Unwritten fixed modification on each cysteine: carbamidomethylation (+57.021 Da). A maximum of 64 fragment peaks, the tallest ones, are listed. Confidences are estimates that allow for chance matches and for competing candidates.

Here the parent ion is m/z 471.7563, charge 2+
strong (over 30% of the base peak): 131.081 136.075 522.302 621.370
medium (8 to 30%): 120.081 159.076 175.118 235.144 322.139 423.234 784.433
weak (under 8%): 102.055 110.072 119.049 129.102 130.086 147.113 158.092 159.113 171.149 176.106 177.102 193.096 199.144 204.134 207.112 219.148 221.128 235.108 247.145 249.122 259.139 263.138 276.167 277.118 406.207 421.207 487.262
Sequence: SAYVVFTR (0.99)
Formula: C44H67N11O12; Matched intensity: 93%; Bonds covered: 6 of 7; Stretches of unproven order: S1-A2
Peak annotations:
  120.081 imm(F)
  131.081 a_2
  136.075 imm(Y)
  158.092 y_1-NH3
  159.076 b_2
  171.149 int. VV-CO
  175.118 y_1
  199.144 int. VV
  207.112 int. AY-CO
  219.148 int. VF-CO
  221.128 int. FT-CO
  235.108 int. AY
  235.144 int. YV-CO
  247.145 int. VF
  249.122 int. FT
  259.139 y_2-NH3
  263.138 int. YV
  276.167 y_2
  322.139 b_3
  406.207 y_3-NH3
  421.207 b_4
  423.234 y_3
  522.302 y_4
  621.370 y_5
  784.433 y_6

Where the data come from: The proteins had been digested by trypsin. Measured on Q Exactive. These are deconvoluted peaks, so an ion of higher charge, the precursor included, can appear at its 1+ m/z.